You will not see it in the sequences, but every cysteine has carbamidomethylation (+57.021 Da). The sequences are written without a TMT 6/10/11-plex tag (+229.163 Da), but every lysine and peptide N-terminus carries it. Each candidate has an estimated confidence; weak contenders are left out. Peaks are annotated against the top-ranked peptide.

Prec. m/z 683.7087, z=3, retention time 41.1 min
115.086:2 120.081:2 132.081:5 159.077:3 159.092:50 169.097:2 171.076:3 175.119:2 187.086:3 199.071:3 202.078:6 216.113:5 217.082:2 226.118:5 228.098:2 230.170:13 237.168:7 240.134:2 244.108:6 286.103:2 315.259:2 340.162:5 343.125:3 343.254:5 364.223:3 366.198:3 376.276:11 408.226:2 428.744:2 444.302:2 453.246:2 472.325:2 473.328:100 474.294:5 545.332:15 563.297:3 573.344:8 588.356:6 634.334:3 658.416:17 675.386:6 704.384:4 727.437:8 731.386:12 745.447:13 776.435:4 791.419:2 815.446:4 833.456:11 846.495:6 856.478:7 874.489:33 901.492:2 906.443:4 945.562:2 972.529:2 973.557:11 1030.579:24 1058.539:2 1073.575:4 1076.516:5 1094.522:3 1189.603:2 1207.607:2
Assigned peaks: 376.28: y1; 473.33: y2; 237.17: y2^2+; 588.36: y3; 675.39: y4; 776.44: y5; 833.46: y6; 343.25: b1; 474.29: b2; 545.33: b3; 658.42: b4; 745.45: b5; 874.49: b6; 973.56: b7; 1030.58: b8; 815.45: y6-18; 408.23: y6-18^2+; 1058.54: y8-18; 727.44: b5-18; 856.48: b6-18; 315.26: a1; 846.50: a6; 945.56: a7; 159.08: internal-GT; 199.07: internal-SE-18; 216.11: internal-GW-28; 217.08: internal-SE; 244.11: internal-GW; 159.09: imm. W; 230.17: whole tag
Putative IDs:
1. LMALSEVGWGTSDPK [99%]
Modifications: only the fixed ones
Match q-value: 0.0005
Protein match: beta-N-acetylhexosaminidase (AOB46_04955, A0A0N0IXG4)
Protein positions: 483-497
Measured neutral mass: 2048.104 Da
Stretches of unproven order: none

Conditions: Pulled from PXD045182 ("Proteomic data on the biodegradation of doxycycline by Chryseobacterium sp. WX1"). The sample comes from Chryseobacterium sp. P567. Conditions of this sample: strain: WX1; material: cells; time: 24 h; medium: doxycycline degradation medium. Digestion enzyme: trypsin. MS2 spectra: HCD, acquired on Orbitrap Exploris 480.